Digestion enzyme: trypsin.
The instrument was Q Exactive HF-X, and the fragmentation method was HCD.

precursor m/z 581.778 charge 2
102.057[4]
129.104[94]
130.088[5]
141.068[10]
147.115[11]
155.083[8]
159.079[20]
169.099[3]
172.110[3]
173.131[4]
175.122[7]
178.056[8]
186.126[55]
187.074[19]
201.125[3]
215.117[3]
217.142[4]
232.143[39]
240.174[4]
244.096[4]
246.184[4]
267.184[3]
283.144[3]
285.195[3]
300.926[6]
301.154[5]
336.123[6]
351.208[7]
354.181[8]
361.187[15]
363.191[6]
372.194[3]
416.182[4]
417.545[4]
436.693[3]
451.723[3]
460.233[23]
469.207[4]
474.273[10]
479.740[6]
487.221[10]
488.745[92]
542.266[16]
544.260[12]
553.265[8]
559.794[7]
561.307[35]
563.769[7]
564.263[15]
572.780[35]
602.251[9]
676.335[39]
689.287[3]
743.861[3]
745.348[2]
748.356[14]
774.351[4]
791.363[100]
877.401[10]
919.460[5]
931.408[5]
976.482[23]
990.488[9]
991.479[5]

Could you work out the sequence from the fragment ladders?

Since the precursor at m/z 581.778 has charge 2+, its neutral mass is 1161.541 Da.

y fragments, read from the C-terminus, starting with one water and one proton (19.018):
y1 175.122: +156.104 = R
y2 232.143: +57.021 = G
y3 361.187: +129.044 = E
y4 474.273: +113.086 = L/I
y5 561.307: +87.034 = S
y6 676.335: +115.028 = D
y7 791.363: +115.028 = D
y8 919.460: +128.097 = K
y9 976.482: +57.022 = G
Last y ion to whole peptide (MH+): 186.07 = a mass that would fit W, or A + D, or E + G

b ladder from the N-terminus, baseline proton = 1.007:
b? 187.074: +186.067 = a mass that would fit W, or A + D, or E + G
b? 244.096: +57.022 = G
b? 372.194: +128.098 = K
b? 487.221: +115.027 = D
b? 602.251: +115.030 = D
b? 689.287: +87.036 = S
b? 931.408: +242.121 = a mass that would fit E + L/I, or K + N, or N + Q
Remaining mass between the last b ion and MH+ - H2O: 213.13 = a mass that would fit G + R, or N + V

That gives <186.067>GKDDSLEGR; these steps do not settle the rest. Mass does not tell L from I, so L stands for either.

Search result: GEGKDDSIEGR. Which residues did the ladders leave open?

GE weighs 186.064, for the gap of 186.067.
The whole peptide comes to 1161.526 Da, against 1161.541 measured.

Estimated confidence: 99%
Fragment annotation: 791.363 (y7); 488.745 (y9^2); 186.126 (GK internal); 676.335 (y6); 232.143 (y2); 561.307 (y5); 976.482 (y9); 460.233 (y8^2); 159.079 (a2); 187.074 (b2); 361.187 (y3); 544.260 (y10-H2O^2); 487.221 (b5); 474.273 (y4); 602.251 (b6); 354.181 (b4-H2O); 553.265 (y10^2); 175.122 (y1); 479.740 (y9-H2O^2); 301.154 (GKD internal); 919.460 (y8); 931.408 (b9); 173.131 (SI-CO internal); 416.182 (GKDD internal); 469.207 (b5-H2O); 102.057 (imm(E)); 244.096 (b3); 451.723 (y8-NH3^2); 372.194 (b4); 201.125 (SI internal); 689.287 (b7); 215.117 (y2-NH3)